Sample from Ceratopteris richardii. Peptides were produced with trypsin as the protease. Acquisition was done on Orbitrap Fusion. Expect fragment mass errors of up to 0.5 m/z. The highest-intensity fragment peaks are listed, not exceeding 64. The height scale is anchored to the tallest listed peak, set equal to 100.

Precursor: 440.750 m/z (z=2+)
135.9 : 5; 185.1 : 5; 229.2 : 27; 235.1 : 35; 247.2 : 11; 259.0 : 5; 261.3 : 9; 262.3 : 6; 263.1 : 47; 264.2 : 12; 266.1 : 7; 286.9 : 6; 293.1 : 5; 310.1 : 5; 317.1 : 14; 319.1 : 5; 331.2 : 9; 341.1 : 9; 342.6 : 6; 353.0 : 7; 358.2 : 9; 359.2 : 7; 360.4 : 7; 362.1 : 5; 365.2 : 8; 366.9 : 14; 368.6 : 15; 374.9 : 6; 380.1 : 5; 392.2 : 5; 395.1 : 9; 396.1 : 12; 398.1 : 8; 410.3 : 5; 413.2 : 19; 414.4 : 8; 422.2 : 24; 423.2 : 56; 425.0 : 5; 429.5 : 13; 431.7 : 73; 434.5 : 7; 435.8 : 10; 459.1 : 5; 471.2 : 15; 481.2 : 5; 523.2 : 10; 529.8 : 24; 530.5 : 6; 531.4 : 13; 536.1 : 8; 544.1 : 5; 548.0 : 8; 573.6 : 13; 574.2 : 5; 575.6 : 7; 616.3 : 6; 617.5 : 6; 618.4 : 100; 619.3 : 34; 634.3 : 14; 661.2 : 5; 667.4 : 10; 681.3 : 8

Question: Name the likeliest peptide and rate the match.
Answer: YVFIPNK
Confidence in the match: high

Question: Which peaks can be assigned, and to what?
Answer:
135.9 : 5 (?); 185.1 : 5 (?); 229.2 : 27 (?); 235.1 : 35 (a2); 247.2 : 11 (?); 259.0 : 5 (?); 261.3 : 9 (y2); 262.3 : 6 (?); 263.1 : 47 (b2); 264.2 : 12 (?); 266.1 : 7 (?); 286.9 : 6 (?); 293.1 : 5 (?); 310.1 : 5 (?); 317.1 : 14 (?); 319.1 : 5 (?); 331.2 : 9 (?); 341.1 : 9 (y3-NH3); 342.6 : 6 (?); 353.0 : 7 (?); 358.2 : 9 (y3); 359.2 : 7 (?); 360.4 : 7 (?); 362.1 : 5 (?); 365.2 : 8 (?); 366.9 : 14 (?); 368.6 : 15 (?); 374.9 : 6 (?); 380.1 : 5 (?); 392.2 : 5 (b3-H2O); 395.1 : 9 (?); 396.1 : 12 (?); 398.1 : 8 (?); 410.3 : 5 (b3); 413.2 : 19 (?); 414.4 : 8 (?); 422.2 : 24 (?); 423.2 : 56 (?); 425.0 : 5 (?); 429.5 : 13 (?); 431.7 : 73 (prec-H2O²⁺); 434.5 : 7 (?); 435.8 : 10 (?); 459.1 : 5 (?); 471.2 : 15 (y4); 481.2 : 5 (?); 523.2 : 10 (b4); 529.8 : 24 (?); 530.5 : 6 (?); 531.4 : 13 (?); 536.1 : 8 (?); 544.1 : 5 (?); 548.0 : 8 (?); 573.6 : 13 (?); 574.2 : 5 (?); 575.6 : 7 (?); 616.3 : 6 (?); 617.5 : 6 (?); 618.4 : 100 (y5); 619.3 : 34 (y5 M+1); 634.3 : 14 (?); 661.2 : 5 (?); 667.4 : 10 (?); 681.3 : 8 (?)

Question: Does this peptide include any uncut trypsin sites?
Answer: Zero missed sites.

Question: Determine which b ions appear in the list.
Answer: b2, b3 and b4.